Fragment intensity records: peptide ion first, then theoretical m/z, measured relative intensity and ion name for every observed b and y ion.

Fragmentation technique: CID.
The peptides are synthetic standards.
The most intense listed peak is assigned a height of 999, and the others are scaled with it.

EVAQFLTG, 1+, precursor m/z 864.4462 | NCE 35
428.214 70 b4
437.239 30 y4
565.298 110 y5
575.282 280 b5
636.335 110 y6
688.366 999 b6
789.414 859 b7

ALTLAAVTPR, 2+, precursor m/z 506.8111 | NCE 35
175.119 20 y1
185.128 40 b2
272.172 519 y2
286.176 80 b3
373.219 999 y3
399.260 110 b4
414.751 230 y8++
470.297 350 b5
471.293 50 y9++
472.288 430 y4
541.334 320 b6
543.325 509 y5
614.362 350 y6
640.403 749 b7
727.446 130 y7
741.451 410 b8
828.494 230 y8

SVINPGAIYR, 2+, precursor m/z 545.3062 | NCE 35
175.119 30 y1
187.108 140 b2
300.192 140 b3
338.182 110 y2
338.692 130 y6++
395.714 90 y7++
414.235 260 b4
451.266 90 y3
452.256 849 y8++
501.790 60 y9++
511.287 20 b5
522.303 40 y4
579.325 50 y5
639.346 30 b7
676.378 999 y6
752.430 40 b8
790.421 470 y7
903.505 300 y8
915.493 20 b9

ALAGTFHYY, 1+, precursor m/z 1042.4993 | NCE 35
345.145 20 y2
482.203 200 y3
561.303 20 b6
629.272 60 y4
698.362 460 b7
730.320 30 y5
787.341 110 y6
858.378 170 y7
861.425 999 b8
971.462 10 y8

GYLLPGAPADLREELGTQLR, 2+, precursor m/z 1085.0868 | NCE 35
334.176 60 b3
416.262 20 y3
447.260 20 b4
517.309 20 y4
574.331 60 y5
607.846 699 y10++
665.360 20 y11++
672.372 130 b7
687.415 270 y6
741.883 10 b14++
749.405 60 y13++
784.923 70 y14++
798.425 50 b15++
813.434 30 y15++
816.457 180 y7
840.461 20 b9
861.960 470 y16++
918.502 140 y17++
945.500 150 y8
955.488 110 b10
975.044 80 y18++
1056.576 30 y19++
1068.572 50 b11
1101.601 20 y9
1214.685 999 y10
1224.674 50 b12
1329.712 30 y11
1353.716 80 b13
1482.759 210 b14
1497.802 50 y13
1568.839 20 y14
1595.843 20 b15
1652.864 20 b16
1722.913 60 y16
1881.970 20 b18
1995.055 50 b19

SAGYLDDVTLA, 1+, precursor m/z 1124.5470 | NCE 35
492.245 28 b5
607.272 56 b6
633.309 14 y6
722.299 42 b7
746.393 28 y7
821.368 535 b8
922.415 338 b9
966.478 56 y9
1035.499 999 b10

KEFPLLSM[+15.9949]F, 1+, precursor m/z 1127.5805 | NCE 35
400.154 40 y3
405.213 40 b3
502.266 10 b4
513.238 80 y4
615.350 210 b5
626.322 20 y5
723.375 999 y6
728.434 879 b6
815.466 559 b7
870.443 599 y7
962.502 420 b8
999.486 80 y8

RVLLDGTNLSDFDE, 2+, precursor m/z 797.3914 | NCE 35
256.177 10 b2
263.087 140 y2
369.261 100 b3
378.224 40 b7++
410.156 110 y3
435.246 10 b8++
482.345 170 b4
491.788 60 b9++
525.183 90 y4
535.304 30 b10++
592.817 160 b11++
597.372 240 b5
612.215 280 y5
654.393 110 b6
666.351 260 b12++
723.865 999 b13++
725.299 150 y6
755.441 200 b7
839.342 100 y7
869.484 220 b8
940.389 50 y8
982.568 809 b9
997.411 120 y9
1069.600 350 b10
1112.438 130 y10
1184.627 300 b11
1225.522 100 y11
1331.695 220 b12
1338.606 40 y12
1446.722 30 b13

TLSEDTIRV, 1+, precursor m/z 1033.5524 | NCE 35
387.271 40 y3
488.319 999 y4
546.241 50 b5
603.346 430 y5
647.288 60 b6
732.389 60 y6
760.372 40 b7
819.421 80 y7
916.473 559 b8
932.505 50 y8